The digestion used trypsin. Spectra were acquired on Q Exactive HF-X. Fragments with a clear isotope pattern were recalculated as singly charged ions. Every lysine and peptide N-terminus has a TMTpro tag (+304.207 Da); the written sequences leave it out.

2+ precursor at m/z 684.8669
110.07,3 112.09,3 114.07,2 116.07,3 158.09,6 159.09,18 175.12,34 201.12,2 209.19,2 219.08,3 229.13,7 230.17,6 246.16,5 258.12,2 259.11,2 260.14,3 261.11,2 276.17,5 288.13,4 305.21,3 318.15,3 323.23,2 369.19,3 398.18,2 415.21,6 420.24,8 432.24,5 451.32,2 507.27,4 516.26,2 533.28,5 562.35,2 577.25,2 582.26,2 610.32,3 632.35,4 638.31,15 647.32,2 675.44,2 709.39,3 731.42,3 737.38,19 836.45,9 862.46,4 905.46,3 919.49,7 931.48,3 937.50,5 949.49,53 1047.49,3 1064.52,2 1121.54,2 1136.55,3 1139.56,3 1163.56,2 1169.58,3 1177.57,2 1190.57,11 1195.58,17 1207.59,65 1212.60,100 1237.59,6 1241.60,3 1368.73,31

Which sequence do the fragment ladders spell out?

The precursor at m/z 684.8669 with charge 2+ has a neutral mass of 1367.719 Da.

Here is the y series, read from the C-terminus and starting from water plus a proton (19.018):
y1 175.12: +156.10 = R
y2 246.16: +71.04 = A
y3 432.24: +186.08 = W
y4 533.28: +101.04 = T
y5 632.35: +99.07 = V
y6 731.42: +99.07 = V
y7 862.46: +131.04 = M
y8 949.49: +87.03 = S
Taking the last y ion from MH+ leaves 419.24 = D with the terminal +304.21

b series, read from the N-terminus, beginning at a proton (1.007):
b1 420.24: +419.23 = D with the terminal +304.21
b2 507.27: +87.03 = S
b3 638.31: +131.04 = M
b4 737.38: +99.07 = V
b5 836.45: +99.07 = V
b6 937.50: +101.05 = T
Last b ion to whole peptide (MH+, less water): 413.22 = unidentified residues

For the matched peptide, DSMVVTWAR, the calculated mass is 1367.719 Da.

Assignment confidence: 0.99
Peak identities: 112.09 = imm R-NH3, 158.09 = y1-NH3, 159.09 = imm W, 175.12 = y1, 201.12 = int(VT), 219.08 = int(SM), 229.13 = y2-NH3, 246.16 = y2, 258.12 = int(WA), 260.14 = int(TW-CO), 288.13 = int(TW), 305.21 = tag ion, 318.15 = int(SMV), 415.21 = y3-NH3, 420.24 = b1, 432.24 = y3, 507.27 = b2, 516.26 = y4-NH3, 533.28 = y4, 610.32 = a3, 632.35 = y5, 638.31 = b3, 709.39 = a4, 731.42 = y6, 737.38 = b4, 836.45 = b5, 862.46 = y7, 919.49 = b6-H2O, 931.48 = y8-H2O, 937.50 = b6, 949.49 = y8, 1368.73 = p